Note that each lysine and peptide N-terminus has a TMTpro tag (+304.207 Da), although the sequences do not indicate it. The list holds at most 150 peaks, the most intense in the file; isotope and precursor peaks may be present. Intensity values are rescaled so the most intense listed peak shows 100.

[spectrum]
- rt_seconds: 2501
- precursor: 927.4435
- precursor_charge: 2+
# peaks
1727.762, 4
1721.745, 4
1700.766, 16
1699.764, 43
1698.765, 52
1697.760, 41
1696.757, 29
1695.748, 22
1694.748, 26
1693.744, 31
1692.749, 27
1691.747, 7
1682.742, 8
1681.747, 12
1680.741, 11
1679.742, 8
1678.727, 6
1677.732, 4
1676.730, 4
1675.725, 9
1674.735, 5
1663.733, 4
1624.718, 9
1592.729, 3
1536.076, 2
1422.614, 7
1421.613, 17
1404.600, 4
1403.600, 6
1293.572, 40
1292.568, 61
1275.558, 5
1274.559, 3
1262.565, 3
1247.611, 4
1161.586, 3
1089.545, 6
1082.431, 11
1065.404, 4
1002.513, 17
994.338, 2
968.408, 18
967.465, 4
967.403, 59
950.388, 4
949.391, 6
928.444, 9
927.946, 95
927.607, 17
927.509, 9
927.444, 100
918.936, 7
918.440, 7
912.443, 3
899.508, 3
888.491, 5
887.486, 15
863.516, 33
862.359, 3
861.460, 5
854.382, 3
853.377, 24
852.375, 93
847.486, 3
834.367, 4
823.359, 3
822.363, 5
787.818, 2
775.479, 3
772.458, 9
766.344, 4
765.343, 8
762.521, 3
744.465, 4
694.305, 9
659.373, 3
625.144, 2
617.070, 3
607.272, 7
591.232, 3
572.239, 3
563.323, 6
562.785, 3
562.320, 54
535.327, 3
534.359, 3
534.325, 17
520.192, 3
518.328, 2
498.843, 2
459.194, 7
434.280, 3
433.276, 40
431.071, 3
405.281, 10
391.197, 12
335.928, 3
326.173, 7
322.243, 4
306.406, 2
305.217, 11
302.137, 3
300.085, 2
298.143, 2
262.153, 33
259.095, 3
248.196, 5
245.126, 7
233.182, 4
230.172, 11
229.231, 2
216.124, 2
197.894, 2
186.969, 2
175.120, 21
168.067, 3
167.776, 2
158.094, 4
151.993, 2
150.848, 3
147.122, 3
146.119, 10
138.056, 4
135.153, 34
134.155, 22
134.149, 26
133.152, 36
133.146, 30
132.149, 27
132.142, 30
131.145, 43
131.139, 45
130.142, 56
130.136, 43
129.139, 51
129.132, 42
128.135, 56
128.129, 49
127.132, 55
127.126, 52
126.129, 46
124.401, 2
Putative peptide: QEPLDDSASSEESR - confident, 99%
Intensity explained: 73%
Backbone bonds with an ion: 12 of 13
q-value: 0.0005
Protein's organism: Mus musculus
Explained peaks:
m/z 126.129: reporter ion
m/z 127.126: reporter ion
m/z 127.132: reporter ion
m/z 128.129: reporter ion
m/z 128.135: reporter ion
m/z 129.132: reporter ion
m/z 129.139: reporter ion
m/z 130.136: reporter ion
m/z 130.142: reporter ion
m/z 131.139: reporter ion
m/z 131.145: reporter ion
m/z 132.142: reporter ion
m/z 132.149: reporter ion
m/z 133.146: reporter ion
m/z 133.152: reporter ion
m/z 134.149: reporter ion
m/z 134.155: reporter ion
m/z 135.153: reporter ion
m/z 158.094: y1-17
m/z 175.120: y1
m/z 245.126: y2-17
m/z 259.095: int(EE)
m/z 262.153: y2
m/z 305.217: whole tag
m/z 326.173: int(PLD)
m/z 391.197: y3
m/z 405.281: a1
m/z 433.276: b1
m/z 434.280: b1+i
m/z 534.325: a2
m/z 535.327: a2+i
m/z 562.320: b2
m/z 563.323: b2+i
m/z 607.272: y5
m/z 659.373: b3
m/z 694.305: y6
m/z 744.465: a4
m/z 765.343: y7
m/z 766.344: y7+i
m/z 772.458: b4
m/z 834.367: y8-18
m/z 852.375: y8
m/z 853.377: y8+i
m/z 854.382: y8+2i
m/z 887.486: b5
m/z 888.491: b5+i
m/z 918.440: prec-18^2
m/z 918.936: prec-18^2+i
m/z 927.444: prec^2
m/z 927.946: prec^2+i
m/z 928.444: prec^2+2i
m/z 949.391: y9-18
m/z 950.388: y9-18+i
m/z 967.403: y9
m/z 968.408: y9+i
m/z 1002.513: b6
m/z 1065.404: y10-17
m/z 1082.431: y10
m/z 1089.545: b7
m/z 1247.611: b9
m/z 1274.559: y12-18
m/z 1275.558: y12-18+i
m/z 1292.568: y12
m/z 1293.572: y12+i
m/z 1403.600: y13-18
m/z 1404.600: y13-18+i
m/z 1421.613: y13
m/z 1422.614: y13+i
m/z 1592.729: b12

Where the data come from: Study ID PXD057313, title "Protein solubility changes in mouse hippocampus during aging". Material from Mus musculus was analysed. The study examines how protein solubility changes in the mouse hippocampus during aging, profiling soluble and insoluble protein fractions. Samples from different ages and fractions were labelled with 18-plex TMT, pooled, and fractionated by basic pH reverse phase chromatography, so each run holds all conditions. The sample: run type: fraction series; material: hippocampus; fraction: 9. Digest: trypsin. Which instrument and fragmentation? Orbitrap Exploris 480 and HCD.